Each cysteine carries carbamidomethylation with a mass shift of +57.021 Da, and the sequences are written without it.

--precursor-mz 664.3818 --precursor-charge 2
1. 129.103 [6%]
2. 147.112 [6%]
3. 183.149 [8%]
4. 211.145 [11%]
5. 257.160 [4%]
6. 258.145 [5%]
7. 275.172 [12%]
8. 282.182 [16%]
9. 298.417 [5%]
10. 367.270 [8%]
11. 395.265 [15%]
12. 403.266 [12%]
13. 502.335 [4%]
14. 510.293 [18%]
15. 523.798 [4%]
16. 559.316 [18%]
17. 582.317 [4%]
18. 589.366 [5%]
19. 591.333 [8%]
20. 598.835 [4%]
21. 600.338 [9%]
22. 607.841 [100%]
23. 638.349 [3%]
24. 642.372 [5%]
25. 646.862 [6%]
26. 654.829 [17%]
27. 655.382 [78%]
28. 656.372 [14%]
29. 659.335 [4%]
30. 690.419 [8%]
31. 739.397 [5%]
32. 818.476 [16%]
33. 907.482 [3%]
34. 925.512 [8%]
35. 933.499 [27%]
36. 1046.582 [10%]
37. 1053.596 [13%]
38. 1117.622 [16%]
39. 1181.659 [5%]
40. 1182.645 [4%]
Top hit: LPAIDQTSVKQK, probability 99%
Modified residues: none; Elemental formula: C58H102N16O19; Cleavages seen: 11 of 11; Residues the ladder does not order: none
Labelled peaks: 129.103: y1-H2O; 147.112: y1; 183.149: a2; 211.145: b2; 257.160: y2-H2O; 258.145: y2-NH3; 275.172: y2; 282.182: b3; 367.270: a4; 395.265: b4; 403.266: y3; 502.335: y4; 510.293: b5; 523.798: y9²⁺; 559.316: y10²⁺; 582.317: b11-H2O²⁺; 589.366: y5; 591.333: b11²⁺; 598.835: y11-H2O²⁺; 607.841: y11²⁺; 638.349: b6; 655.382: precursor-H2O²⁺; 690.419: y6; 739.397: b7; 818.476: y7; 907.482: b9-H2O; 925.512: b9; 933.499: y8; 1046.582: y9; 1053.596: b10; 1117.622: y10; 1181.659: b11

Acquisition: Sample details: run type: standard. Fragmentation technique: HCD. The sample consists of synthetic peptides.